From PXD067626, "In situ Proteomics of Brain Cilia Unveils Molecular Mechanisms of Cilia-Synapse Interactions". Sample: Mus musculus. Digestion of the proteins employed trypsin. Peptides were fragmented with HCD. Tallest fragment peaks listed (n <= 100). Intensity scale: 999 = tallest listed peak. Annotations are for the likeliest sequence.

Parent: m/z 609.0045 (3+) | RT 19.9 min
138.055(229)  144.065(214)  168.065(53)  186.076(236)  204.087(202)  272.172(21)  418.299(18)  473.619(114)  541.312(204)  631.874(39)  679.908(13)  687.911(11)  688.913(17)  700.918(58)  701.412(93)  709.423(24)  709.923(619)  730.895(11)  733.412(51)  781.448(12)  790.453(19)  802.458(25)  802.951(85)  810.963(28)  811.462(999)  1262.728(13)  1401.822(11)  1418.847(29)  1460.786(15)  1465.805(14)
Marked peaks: no assignments
Best hit: none found